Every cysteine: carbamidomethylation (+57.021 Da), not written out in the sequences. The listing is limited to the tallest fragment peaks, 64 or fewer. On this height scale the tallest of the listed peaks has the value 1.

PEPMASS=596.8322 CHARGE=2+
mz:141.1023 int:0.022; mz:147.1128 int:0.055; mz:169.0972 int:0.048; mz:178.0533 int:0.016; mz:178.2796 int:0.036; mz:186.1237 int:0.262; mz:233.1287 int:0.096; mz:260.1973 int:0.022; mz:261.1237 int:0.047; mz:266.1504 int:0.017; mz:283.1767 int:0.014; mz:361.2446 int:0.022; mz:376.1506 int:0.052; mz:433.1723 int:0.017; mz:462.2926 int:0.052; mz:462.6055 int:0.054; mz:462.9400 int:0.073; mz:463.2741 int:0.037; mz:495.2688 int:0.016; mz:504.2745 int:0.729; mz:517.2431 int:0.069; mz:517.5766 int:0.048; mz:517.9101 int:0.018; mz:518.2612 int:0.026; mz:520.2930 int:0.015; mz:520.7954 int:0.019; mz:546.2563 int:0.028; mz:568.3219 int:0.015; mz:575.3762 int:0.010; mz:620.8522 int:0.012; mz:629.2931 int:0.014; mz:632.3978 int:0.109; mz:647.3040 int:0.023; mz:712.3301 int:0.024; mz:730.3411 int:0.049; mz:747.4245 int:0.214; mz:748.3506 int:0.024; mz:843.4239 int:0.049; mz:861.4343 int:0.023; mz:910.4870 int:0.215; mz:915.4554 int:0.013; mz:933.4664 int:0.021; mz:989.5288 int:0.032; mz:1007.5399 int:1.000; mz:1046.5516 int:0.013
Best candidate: GKPYDGITTIK [0.99]
Molecular formula: C54H89N13O17; Calculated monoisotopic mass: 1191.6499 Da; Precursor mass error: -0.1 ppm
Marked peaks: 147.1128 (y1), 169.0972 (b2-NH3), 186.1237 (b2), 233.1287 (PY-CO internal), 260.1973 (y2), 261.1237 (PY internal), 266.1504 (b3-NH3), 283.1767 (b3), 361.2446 (y3), 376.1506 (PYD internal), 433.1723 (PYDG internal), 462.2926 (y4), 495.2688 (y9-H2O++), 504.2745 (y9++), 546.2563 (PYDGI internal), 568.3219 (y10++), 575.3762 (y5), 632.3978 (y6), 647.3040 (PYDGIT internal), 747.4245 (y7), 910.4870 (y8), 915.4554 (b9-H2O), 933.4664 (b9), 989.5288 (y9-H2O), 1007.5399 (y9), 1046.5516 (b10)

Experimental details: The study's record names Homo sapiens and Mus musculus. Sample details: genotype: JMJD5 catalytically dead mutant. The protease used was trypsin. Measured on Orbitrap Fusion Lumos (HCD).